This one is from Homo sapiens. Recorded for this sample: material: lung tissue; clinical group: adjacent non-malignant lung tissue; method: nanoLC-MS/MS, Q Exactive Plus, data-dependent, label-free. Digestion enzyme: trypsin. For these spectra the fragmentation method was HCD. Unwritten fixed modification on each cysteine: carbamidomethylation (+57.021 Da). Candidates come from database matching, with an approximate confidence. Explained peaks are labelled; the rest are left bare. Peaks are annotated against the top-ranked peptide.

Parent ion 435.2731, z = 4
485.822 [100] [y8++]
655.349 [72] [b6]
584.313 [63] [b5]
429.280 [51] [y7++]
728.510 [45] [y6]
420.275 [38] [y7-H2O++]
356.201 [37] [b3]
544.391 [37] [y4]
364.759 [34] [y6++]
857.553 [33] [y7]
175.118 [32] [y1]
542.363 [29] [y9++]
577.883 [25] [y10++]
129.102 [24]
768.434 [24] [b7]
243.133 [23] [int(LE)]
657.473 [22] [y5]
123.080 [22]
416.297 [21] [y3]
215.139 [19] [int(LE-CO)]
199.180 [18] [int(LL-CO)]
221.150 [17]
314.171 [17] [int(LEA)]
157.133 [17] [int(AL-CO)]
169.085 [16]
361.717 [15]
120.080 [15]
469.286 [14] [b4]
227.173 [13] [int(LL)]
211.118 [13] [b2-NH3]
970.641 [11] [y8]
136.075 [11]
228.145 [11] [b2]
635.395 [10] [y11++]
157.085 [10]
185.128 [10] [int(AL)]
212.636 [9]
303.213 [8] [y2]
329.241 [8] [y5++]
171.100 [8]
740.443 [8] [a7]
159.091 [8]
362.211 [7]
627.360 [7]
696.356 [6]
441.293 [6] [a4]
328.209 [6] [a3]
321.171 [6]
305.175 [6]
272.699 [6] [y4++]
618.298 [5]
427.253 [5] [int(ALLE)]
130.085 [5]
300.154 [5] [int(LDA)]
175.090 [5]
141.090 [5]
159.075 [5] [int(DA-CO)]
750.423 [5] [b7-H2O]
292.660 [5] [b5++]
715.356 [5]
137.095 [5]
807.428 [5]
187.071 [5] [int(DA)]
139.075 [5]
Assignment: ARQLDALLEALKLKR
Reliability: 99%
Other contenders: nothing close
Modified residues: none
Calculated mass: 1737.0625 Da
Share of listed intensity explained: 80%
Bond coverage: 13 of 14
Precursor neutral mass: 1737.063 Da